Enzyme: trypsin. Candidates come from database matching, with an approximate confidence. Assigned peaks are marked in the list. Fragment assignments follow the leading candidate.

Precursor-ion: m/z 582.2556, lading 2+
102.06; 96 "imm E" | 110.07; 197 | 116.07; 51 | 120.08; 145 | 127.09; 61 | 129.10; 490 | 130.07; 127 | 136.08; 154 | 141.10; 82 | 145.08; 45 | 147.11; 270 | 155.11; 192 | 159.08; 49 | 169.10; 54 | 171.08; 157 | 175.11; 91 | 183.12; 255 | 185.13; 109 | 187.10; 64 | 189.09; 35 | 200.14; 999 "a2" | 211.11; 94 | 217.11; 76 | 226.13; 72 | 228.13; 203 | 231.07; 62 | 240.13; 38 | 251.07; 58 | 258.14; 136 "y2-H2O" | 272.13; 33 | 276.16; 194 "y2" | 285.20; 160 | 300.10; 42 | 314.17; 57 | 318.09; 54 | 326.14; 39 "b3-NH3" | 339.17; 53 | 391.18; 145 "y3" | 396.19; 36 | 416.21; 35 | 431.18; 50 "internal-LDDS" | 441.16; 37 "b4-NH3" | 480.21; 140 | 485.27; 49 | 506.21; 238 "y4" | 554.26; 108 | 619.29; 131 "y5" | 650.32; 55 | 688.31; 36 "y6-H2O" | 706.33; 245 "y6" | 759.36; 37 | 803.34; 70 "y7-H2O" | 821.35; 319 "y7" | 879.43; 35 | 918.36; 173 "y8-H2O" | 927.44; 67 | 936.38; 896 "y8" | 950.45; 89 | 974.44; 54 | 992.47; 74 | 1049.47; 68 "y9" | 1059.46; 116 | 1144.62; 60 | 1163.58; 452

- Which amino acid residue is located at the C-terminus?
  K, that is, lysine.

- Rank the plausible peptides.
  NLDDSIDDEK
Confidence: 99%

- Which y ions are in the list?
  y2, y3, y4, y5, y6, y7, y8 and y9.

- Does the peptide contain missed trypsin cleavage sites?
  No.

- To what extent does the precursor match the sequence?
  Since the calculated m/z is 582.2568, the error works out to -2.0 ppm.

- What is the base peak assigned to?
  The ion at m/z 200.14 is a2, corresponding to the first 2 residues (NL), charge 1+, minus CO.